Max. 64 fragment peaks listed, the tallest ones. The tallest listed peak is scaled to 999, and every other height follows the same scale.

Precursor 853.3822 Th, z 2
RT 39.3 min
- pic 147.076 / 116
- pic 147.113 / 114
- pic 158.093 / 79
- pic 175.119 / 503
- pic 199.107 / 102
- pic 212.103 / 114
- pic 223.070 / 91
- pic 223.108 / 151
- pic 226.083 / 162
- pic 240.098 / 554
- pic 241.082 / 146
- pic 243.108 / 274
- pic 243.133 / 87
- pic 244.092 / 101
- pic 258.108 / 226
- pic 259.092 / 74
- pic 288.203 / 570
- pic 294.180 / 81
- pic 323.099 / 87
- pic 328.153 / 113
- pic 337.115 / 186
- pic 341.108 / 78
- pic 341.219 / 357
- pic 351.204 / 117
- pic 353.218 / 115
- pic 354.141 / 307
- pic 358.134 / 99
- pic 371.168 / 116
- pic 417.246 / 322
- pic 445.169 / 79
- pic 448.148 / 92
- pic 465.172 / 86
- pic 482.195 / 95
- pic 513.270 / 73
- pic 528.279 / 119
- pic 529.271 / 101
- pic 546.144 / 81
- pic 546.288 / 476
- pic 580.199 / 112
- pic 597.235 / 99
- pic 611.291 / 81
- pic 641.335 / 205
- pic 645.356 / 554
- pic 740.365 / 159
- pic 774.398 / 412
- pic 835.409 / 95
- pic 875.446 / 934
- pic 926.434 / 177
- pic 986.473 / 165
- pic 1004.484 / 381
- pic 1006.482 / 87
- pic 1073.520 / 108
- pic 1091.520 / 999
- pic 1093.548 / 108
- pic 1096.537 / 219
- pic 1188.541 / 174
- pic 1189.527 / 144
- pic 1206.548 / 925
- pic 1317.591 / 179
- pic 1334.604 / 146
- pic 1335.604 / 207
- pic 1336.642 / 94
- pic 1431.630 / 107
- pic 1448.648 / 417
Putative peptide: EQNQDSETEVEELR
Estimated confidence: 99%
Modified residues: none | Theoretical neutral mass: 1704.7439 Da | Precursor error: +3.5 ppm | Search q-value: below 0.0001 | Protein's organism: Zalophus californianus
Peak annotations: 1091.520 (y9); 875.446 (y7); 1206.548 (y10); 288.203 (y2); 240.098 (b2-H2O); 645.356 (y5); 175.119 (y1); 546.288 (y4); 1448.648 (y12); 774.398 (y6); 1004.484 (y8); 417.246 (y3); 354.141 (b3-H2O); 243.108 (internal QN); 258.108 (b2); 1335.604 (y11 M+1); 1188.541 (y10-H2O); 986.473 (y8-H2O); 1334.604 (y11); 241.082 (b2-NH3); 1189.527 (y10-NH3); 528.279 (y4-H2O); 371.168 (internal QNQ); 1431.630 (y12-NH3); 244.092 (internal QD); 358.134 (internal NQD); 482.195 (b4-H2O); 243.133 (internal EL); 158.093 (y1-NH3); 445.169 (internal NQDS); 259.092 (internal EE)

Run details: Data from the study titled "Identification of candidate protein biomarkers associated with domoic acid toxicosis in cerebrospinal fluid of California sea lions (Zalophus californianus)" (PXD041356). Species of origin: Zalophus californianus. Sample conditions: material: cerebrospinal fluid; setting: stranded animals in rehabilitation, collected post-mortem. Proteins were cut into peptides with trypsin. The instrument in this experiment was Orbitrap Fusion Lumos.